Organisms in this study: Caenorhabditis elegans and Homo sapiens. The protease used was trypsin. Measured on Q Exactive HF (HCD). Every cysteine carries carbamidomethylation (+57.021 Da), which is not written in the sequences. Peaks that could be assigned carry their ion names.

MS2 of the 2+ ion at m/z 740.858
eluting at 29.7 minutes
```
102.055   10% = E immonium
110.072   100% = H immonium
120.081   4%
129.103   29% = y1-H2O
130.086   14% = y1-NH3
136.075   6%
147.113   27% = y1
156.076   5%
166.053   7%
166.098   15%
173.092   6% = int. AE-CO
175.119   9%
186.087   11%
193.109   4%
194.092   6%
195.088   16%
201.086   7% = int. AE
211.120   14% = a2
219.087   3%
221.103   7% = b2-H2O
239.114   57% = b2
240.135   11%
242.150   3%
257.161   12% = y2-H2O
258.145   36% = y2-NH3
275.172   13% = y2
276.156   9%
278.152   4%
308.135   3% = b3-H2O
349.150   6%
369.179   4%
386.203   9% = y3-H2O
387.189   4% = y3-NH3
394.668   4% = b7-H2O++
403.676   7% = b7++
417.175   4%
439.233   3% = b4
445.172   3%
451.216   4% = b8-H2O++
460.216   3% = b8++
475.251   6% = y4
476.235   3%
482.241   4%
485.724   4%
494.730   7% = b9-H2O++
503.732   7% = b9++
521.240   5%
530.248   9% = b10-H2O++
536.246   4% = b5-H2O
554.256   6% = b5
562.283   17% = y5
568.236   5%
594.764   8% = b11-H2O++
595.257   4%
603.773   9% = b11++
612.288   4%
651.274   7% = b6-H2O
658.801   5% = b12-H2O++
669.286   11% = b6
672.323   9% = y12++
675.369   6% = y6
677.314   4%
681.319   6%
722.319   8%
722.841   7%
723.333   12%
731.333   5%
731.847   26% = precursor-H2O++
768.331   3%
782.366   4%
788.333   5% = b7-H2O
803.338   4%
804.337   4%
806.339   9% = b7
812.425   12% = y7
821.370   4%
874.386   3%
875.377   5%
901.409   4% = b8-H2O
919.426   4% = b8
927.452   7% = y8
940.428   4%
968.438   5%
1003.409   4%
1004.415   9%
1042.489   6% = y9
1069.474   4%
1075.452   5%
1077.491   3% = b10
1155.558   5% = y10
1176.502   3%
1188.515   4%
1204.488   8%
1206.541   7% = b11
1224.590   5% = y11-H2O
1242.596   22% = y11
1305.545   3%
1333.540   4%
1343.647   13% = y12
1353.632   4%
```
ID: HTSLDDHLSAEQK [very strong]
Elemental formula: C61H97N19O24; Monoisotopic mass: 1479.6954 Da; Cleavages seen: 12 of 12; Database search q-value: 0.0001; Source protein: Failed axon connections homolog (faxc-2, Q9NAG5); Taxon: Caenorhabditis elegans; Precursor neutral mass: 1479.701 Da; Order taken from the database: none